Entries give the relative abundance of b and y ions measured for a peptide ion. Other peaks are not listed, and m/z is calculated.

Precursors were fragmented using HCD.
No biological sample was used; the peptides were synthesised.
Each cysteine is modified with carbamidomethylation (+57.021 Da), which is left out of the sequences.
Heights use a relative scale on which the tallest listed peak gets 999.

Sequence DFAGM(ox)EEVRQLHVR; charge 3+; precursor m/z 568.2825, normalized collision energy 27
720.872 [999] (y12^2+)
685.354 [512] (y11^2+)
263.103 [191] (b2)
656.843 [55] (y10^2+)
583.325 [53] (y9^2+)
334.140 [37] (b3)
454.283 [17] (y7^2+)
518.804 [16] (y8^2+)
175.119 [14] (y1)
404.749 [8] (y6^2+)

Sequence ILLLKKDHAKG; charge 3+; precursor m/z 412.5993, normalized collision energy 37
227.175 [999] (b2)
783.447 [853] (y7)
655.352 [827] (y6)
204.134 [712] (y2)
412.230 [533] (y4)
448.769 [467] (y8^2+)
896.531 [427] (y8)
392.227 [385] (y7^2+)
527.257 [362] (y5)
505.311 [292] (y9^2+)
275.171 [266] (y3)
561.853 [130] (y10^2+)
340.259 [54] (b3)
206.619 [26] (y4^2+)
328.180 [19] (y6^2+)

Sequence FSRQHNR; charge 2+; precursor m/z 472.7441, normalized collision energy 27
175.119 [999] (y1)
770.369 [532] (b6)
554.279 [318] (y4)
391.209 [301] (b3)
656.326 [240] (b5)
385.688 [218] (b6^2+)
426.221 [193] (y3)
289.162 [158] (y2)
355.694 [66] (y5^2+)
519.267 [59] (b4)

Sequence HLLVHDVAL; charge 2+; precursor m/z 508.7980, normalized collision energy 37
358.198 [999] (b6^2+)
300.684 [340] (b5^2+)
463.303 [297] (b4)
251.150 [163] (b2)
364.234 [100] (b3)
715.389 [84] (b6)
407.732 [58] (b7^2+)
132.102 [43] (y1)
203.139 [42] (y2)
600.362 [24] (b5)
443.251 [15] (b8^2+)
554.293 [12] (y5)